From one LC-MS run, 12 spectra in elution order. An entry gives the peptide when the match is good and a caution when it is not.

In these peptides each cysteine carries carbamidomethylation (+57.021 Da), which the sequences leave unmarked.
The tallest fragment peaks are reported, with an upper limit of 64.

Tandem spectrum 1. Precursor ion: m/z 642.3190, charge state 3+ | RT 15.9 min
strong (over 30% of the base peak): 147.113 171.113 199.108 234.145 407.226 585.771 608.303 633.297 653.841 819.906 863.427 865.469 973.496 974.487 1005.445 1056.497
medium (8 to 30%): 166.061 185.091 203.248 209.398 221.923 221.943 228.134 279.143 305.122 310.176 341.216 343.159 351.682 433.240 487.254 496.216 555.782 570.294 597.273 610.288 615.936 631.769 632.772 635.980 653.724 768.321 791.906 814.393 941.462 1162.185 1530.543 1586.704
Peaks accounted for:
147.113	y_1+
234.145	y_2+
973.496	y_9+
487.254	y_9++
555.782	y_10++
653.841	y_12++
819.906	y_16++
863.427	y_17++
608.303	y_18+++
199.108	b_2+
343.159	b_4+
814.393	b_9+
171.113	a_2+
635.980	precursor-H2O+++
Peptide call: TPSGSSTPVHPDQQTAVSK picked at isotope +1
Confidence: strong
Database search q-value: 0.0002

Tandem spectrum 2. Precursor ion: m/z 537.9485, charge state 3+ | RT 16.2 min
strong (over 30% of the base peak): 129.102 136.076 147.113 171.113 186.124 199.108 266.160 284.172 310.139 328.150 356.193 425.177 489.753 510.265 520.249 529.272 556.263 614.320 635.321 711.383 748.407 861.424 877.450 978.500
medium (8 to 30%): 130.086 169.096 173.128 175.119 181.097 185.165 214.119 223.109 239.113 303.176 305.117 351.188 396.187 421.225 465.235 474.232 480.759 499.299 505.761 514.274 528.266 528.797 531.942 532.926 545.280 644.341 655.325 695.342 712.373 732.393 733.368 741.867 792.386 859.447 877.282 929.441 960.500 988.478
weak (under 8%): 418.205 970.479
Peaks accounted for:
147.113	y_1+
284.172	y_2+
545.280	y_4+
644.341	y_5+
505.761	y_8++
741.867	y_12++
129.102	y_1-H2O+
130.086	y_1-NH3+
266.160	y_2-H2O+
655.325	b_11-H2O++
531.942	precursor-NH3+++
Peptide call: KTLEETQHVFNHK picked at isotope +1
Confidence: strong
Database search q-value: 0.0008

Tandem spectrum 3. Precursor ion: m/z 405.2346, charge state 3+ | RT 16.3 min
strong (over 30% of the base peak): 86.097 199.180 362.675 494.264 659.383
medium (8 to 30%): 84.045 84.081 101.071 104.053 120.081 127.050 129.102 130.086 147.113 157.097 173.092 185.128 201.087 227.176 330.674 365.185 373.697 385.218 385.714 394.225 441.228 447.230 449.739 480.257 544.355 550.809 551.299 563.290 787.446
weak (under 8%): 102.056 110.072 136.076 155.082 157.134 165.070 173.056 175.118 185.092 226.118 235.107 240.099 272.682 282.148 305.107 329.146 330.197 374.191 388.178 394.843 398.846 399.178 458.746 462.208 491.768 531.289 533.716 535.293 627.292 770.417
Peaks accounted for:
147.113	y_1+
544.355	y_5+
272.682	y_5++
659.383	y_6+
330.197	y_6++
787.446	y_7+
394.225	y_7++
458.746	y_8++
494.264	y_9++
550.809	y_10++
227.176	b_2+
129.102	y_1-H2O+
130.086	y_1-NH3+
770.417	y_7-NH3+
385.714	y_7-NH3++
449.739	y_8-H2O++
199.180	a_2+
157.134	internal IA-CO
173.056	internal N(deam)G
173.092	internal AE-CO
185.128	internal IA
201.087	internal AE
329.146	internal AEQ
84.045	immonium E-H2O
84.081	immonium K-NH3
86.097	immonium L/I
101.071	immonium Q
102.056	immonium E
Peptide call: IIAEQN(deam)GAIRK
Confidence: very strong
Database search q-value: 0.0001

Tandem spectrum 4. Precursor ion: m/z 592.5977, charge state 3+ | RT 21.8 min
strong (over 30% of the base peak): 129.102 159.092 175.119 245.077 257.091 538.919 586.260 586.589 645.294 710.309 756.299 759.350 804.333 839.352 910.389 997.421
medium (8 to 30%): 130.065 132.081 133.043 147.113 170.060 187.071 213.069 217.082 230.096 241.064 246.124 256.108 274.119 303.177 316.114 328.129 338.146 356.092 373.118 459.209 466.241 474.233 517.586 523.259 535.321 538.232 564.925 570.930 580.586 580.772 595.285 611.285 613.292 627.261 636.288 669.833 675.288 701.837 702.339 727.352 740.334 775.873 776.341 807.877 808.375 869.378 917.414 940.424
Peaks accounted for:
175.119	y_1+
538.232	y_4+
675.288	y_5+
338.146	y_5++
804.333	y_6+
917.414	y_7+
459.209	y_7++
523.259	y_8++
580.772	y_9++
645.294	y_10++
701.837	y_11++
759.350	y_12++
807.877	y_13++
538.919	y_13+++
373.118	b_3+
474.233	y_4-CH4SO+
740.334	y_6-CH4SO+
613.292	y_10-CH4SO++
636.288	y_10-H2O++
669.833	y_11-CH4SO++
727.352	y_12-CH4SO++
775.873	y_13-CH4SO++
133.043	a_1+
230.096	a_2+
570.930	precursor-CH4SO+++
586.260	precursor-H2O+++
586.589	precursor-NH3+++
702.339	y_11++ M+1
808.375	y_13++ M+1
Peptide call: CPDIEDKIEHTM(ox)DR picked at isotope +1
Confidence: very strong
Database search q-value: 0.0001

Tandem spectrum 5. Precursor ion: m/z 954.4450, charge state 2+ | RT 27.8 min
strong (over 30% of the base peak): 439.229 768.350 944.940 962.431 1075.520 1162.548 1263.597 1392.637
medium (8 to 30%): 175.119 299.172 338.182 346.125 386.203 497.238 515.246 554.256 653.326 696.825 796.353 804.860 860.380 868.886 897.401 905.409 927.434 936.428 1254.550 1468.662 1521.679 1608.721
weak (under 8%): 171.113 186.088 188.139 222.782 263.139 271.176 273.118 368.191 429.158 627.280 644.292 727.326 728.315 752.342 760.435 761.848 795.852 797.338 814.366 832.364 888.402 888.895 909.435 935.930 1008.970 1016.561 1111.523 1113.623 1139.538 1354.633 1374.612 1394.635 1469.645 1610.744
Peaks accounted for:
175.119	y_1+
338.182	y_2+
439.229	y_3+
554.256	y_4+
653.326	y_5+
768.350	y_6+
905.409	y_7+
962.431	y_8+
1075.520	y_9+
1162.548	y_10+
1263.597	y_11+
1392.637	y_12+
696.825	y_12++
1521.679	y_13+
1608.721	y_14+
804.860	y_14++
868.886	y_15++
897.401	y_16++
171.113	b_2+
299.172	b_3+
386.203	b_4+
515.246	b_5+
644.292	b_6+
832.364	b_8+
1139.538	b_11+
1254.550	b_12+
1468.662	b_14+
752.342	y_13-H2O++
795.852	y_14-H2O++
796.353	y_14-NH3++
860.380	y_15-NH3++
888.895	y_16-NH3++
368.191	b_4-H2O+
497.238	b_5-H2O+
727.326	b_7-H2O+
728.315	b_7-NH3+
814.366	b_8-H2O+
927.434	b_9-H2O+
271.176	a_3+
944.940	precursor-H2O++
186.088	internal GQ
273.118	internal GQS
346.125	internal SEE
Peptide call: LGQSEETSLGHDVDTYR picked at isotope +1
Confidence: very strong
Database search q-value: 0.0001

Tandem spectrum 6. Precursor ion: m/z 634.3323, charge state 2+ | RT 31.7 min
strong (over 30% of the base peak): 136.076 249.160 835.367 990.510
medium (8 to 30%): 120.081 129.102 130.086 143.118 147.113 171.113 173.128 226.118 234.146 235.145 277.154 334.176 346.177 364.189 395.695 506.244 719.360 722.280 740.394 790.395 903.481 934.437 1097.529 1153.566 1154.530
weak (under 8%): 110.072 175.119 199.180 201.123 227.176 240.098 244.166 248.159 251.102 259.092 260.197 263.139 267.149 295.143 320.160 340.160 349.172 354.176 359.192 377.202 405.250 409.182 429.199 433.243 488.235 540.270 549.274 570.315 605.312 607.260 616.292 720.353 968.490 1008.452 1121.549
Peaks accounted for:
147.113	y_1+
248.159	y_2+
377.202	y_3+
506.244	y_4+
605.312	y_5+
719.360	y_6+
790.395	y_7+
395.695	y_7++
903.481	y_8+
990.510	y_9+
1153.566	y_10+
277.154	b_2+
364.189	b_3+
129.102	y_1-H2O+
130.086	y_1-NH3+
359.192	y_3-H2O+
488.235	y_4-H2O+
346.177	b_3-H2O+
249.160	a_2+
173.128	internal SI-CO
201.123	internal SI
251.102	internal YS
259.092	internal EE
136.076	immonium Y
Peptide call: IYSIANVEETK picked at isotope +1
Confidence: very strong
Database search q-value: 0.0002

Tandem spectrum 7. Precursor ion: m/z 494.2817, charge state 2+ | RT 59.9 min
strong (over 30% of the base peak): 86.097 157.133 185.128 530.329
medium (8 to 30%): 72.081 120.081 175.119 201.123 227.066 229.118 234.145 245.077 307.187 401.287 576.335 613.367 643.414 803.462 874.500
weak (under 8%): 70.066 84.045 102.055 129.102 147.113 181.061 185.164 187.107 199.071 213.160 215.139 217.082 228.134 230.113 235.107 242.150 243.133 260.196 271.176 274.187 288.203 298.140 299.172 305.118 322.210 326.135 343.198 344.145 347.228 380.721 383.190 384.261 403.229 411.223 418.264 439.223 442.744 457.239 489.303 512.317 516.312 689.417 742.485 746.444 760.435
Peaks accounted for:
175.119	y_1+
288.203	y_2+
401.287	y_3+
530.329	y_4+
643.414	y_5+
322.210	y_5++
742.485	y_6+
245.077	b_2+
344.145	b_3+
271.176	y_2-NH3+
384.261	y_3-NH3+
512.317	y_4-H2O+
227.066	b_2-H2O+
326.135	b_3-H2O+
439.223	b_4-H2O+
102.055	a_1+
217.082	a_2+
185.164	internal VL-CO
213.160	internal VL
215.139	internal LE-CO
243.133	internal LE
72.081	immonium V
84.045	immonium E-H2O
86.097	immonium L/I
Peptide call: EDVLELLR picked at isotope +1
Confidence: strong
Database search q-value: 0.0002

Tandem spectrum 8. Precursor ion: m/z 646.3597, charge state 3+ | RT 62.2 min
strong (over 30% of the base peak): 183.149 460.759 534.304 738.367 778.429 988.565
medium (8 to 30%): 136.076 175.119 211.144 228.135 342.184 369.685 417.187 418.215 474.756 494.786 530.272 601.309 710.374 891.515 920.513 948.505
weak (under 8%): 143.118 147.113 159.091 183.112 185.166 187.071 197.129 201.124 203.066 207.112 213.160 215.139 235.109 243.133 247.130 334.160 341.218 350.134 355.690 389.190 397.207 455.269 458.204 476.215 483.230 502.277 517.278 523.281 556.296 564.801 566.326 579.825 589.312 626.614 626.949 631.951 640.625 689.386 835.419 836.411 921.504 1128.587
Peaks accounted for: nothing assigned
Peptide call: unassigned

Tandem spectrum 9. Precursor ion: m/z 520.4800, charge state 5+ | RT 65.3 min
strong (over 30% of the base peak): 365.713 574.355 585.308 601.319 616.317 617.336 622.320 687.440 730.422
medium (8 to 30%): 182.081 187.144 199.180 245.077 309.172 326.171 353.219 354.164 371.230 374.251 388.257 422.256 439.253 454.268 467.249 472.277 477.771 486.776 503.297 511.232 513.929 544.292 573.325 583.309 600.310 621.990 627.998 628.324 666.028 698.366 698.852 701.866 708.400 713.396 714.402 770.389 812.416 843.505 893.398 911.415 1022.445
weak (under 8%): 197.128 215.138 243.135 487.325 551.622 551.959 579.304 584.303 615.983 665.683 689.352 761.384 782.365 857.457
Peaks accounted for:
730.422	y_7+
365.713	y_7++
843.505	y_8+
422.256	y_8++
574.355	b_5+
698.852	b_11++
665.683	b_16+++
585.308	y_6-NH3+
713.396	y_7-NH3+
714.402	y_7-NH3+ M+1
Peptide call: VTLFLEYRENMEDILKGGDVVR picked at isotope +2
Confidence: weak

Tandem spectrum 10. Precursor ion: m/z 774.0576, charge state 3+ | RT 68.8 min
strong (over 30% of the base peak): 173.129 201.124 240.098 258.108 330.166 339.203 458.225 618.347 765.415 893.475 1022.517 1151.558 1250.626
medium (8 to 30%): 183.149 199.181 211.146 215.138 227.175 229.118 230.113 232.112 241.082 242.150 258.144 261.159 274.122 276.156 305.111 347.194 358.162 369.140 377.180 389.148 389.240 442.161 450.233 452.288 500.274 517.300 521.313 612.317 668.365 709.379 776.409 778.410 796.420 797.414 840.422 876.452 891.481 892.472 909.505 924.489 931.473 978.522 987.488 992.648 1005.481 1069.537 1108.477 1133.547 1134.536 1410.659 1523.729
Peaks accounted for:
276.156	y_2+
389.240	y_3+
517.300	y_4+
618.347	y_5+
765.415	y_6+
893.475	y_7+
1022.517	y_8+
1151.558	y_9+
1250.626	y_10+
1410.659	y_11+
931.473	y_15++
201.124	b_2+
330.166	b_3+
458.225	b_4+
668.365	b_6+
796.420	b_7+
909.505	b_8+
1069.537	b_9+
258.144	y_2-H2O+
500.274	y_4-NH3+
876.452	y_7-NH3+
1005.481	y_8-NH3+
1133.547	y_9-H2O+
1134.536	y_9-NH3+
778.410	b_7-H2O+
892.472	b_8-NH3+
173.129	a_2+
183.149	internal PL-CO
211.146	internal PL
229.118	internal VE
230.113	internal TQ
240.098	internal EQ-H2O
242.150	internal LQ
258.108	internal EQ
274.122	internal LC
339.203	internal QPL
358.162	internal VEE
377.180	internal QFT
389.148	internal CVE
452.288	internal PLQL
612.317	internal PLQLC
Peptide call: SIEQPLQLCVEEQFTQIEK picked at isotope +1
Confidence: very strong
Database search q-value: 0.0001

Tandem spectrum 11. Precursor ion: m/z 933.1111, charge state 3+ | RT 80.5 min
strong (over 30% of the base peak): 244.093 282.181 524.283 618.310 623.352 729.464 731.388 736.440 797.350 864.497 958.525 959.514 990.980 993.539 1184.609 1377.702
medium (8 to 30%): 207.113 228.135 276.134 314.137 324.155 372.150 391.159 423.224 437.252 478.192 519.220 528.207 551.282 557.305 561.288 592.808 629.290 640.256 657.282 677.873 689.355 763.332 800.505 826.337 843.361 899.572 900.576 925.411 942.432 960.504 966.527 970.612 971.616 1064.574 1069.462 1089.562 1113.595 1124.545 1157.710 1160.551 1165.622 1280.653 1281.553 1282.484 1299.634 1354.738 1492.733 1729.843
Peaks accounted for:
437.252	y_3+
524.283	y_4+
623.352	y_5+
736.440	y_6+
864.497	y_7+
993.539	y_8+
1064.574	y_9+
1165.622	y_10+
1280.653	y_11+
1377.702	y_12+
689.355	y_12++
1492.733	y_13+
244.093	b_2+
372.150	b_3+
657.282	b_6+
843.361	b_7+
942.432	b_8+
640.256	b_6-NH3+
826.337	b_7-NH3+
925.411	b_8-NH3+
629.290	a_6+
314.137	internal PDT
391.159	internal FQD
478.192	internal SFQD
Peptide call: NEQDGIWVSFQDPDTAEQIVSYVR picked at isotope +1
Confidence: very strong
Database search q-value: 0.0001

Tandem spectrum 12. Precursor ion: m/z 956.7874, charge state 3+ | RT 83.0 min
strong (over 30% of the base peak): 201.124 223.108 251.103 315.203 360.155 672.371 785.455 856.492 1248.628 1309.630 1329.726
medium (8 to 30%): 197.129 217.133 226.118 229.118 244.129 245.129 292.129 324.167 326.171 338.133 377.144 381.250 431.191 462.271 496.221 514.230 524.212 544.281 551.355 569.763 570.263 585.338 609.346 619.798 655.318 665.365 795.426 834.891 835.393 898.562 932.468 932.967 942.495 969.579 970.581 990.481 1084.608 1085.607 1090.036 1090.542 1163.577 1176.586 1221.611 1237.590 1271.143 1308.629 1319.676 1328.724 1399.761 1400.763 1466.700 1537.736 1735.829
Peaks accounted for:
315.203	y_3+
462.271	y_4+
609.346	y_5+
795.426	y_6+
942.495	y_7+
1176.586	y_9+
1735.829	y_14+
932.468	y_15++
1090.036	y_18++
1163.577	y_19++
251.103	b_2+
338.133	b_3+
201.124	y_2-NH3+
377.144	b_4-H2O+
524.212	b_5-H2O+
223.108	a_2+
292.129	internal SGF
496.221	internal NSFF
932.967	y_15++ M+1
1090.542	y_18++ M+1
Peptide call: SYSGFFTVDKPFNSNSFFWFFPAK picked at isotope +1
Confidence: strong
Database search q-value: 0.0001

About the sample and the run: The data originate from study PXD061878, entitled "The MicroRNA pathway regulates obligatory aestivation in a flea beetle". Taxonomy: Psylliodes chrysocephalus. Conditions of this sample: material: whole body, adult females (pool of 4). Protease: trypsin. Peptides were fragmented with HCD and the spectra were recorded on Q Exactive.